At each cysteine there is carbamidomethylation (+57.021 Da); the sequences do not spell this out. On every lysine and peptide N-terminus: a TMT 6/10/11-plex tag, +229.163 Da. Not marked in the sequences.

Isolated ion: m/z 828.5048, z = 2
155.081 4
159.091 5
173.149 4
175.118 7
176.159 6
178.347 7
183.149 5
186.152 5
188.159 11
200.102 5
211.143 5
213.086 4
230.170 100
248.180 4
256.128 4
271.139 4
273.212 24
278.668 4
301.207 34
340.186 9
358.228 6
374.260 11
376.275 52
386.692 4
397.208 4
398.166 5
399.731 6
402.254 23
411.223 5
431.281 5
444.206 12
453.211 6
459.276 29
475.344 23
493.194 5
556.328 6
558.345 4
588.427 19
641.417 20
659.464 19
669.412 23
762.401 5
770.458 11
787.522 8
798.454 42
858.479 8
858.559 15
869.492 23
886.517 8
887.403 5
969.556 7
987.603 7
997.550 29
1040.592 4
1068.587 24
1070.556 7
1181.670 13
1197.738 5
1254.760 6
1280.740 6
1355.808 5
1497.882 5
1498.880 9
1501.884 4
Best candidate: ATGPLEAQALVK
Estimated probability: 99%
Other candidates: none in contention
Theoretical neutral mass: 1655.0024 Da; Explained intensity: 80%; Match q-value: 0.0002; Protein: Protein TMED8 (TMED8, Q6PL24); Position in protein: 84-95; Neutral mass: 1654.995 Da; Order not fixed by the main ion series: none
Interpreted peaks: internal GP 155.081 | internal PL-CO 183.149 | internal AQ 200.102 | internal PL 211.143 | whole tag 230.170 | internal TGP 256.128 | internal AQA 271.139 | a(1) 273.212 | b(1) 301.207 | internal PLE 340.186 | a(2) 374.260 | y(1) 376.275 | internal GPLE 397.208 | b(2) 402.254 | internal PLEA 411.223 | a(3) 431.281 | b(3) 459.276 | y(2) 475.344 | b(4) 556.328 | y(3) 588.427 | a(5) 641.417 | y(4) 659.464 | b(5) 669.412 | a(6) 770.458 | y(5) 787.522 | b(6) 798.454 | y(6) 858.559 | b(7) 869.492 | a(8) 969.556 | y(7) 987.603 | b(8) 997.550 | a(9) 1040.592 | b(9) 1068.587 | b(10) 1181.670 | y(9) 1197.738 | y(10) 1254.760 | b(11) 1280.740 | y(11) 1355.808

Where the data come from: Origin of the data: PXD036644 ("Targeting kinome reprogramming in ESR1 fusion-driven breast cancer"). Species listed for the study: Homo sapiens and Mus musculus. The sample: material: patient-derived xenograft tumor; clinical group: ER-positive breast cancer; fraction: 05. Enzyme: trypsin. Note that the data were acquired on LTQ Orbitrap with HCD fragmentation.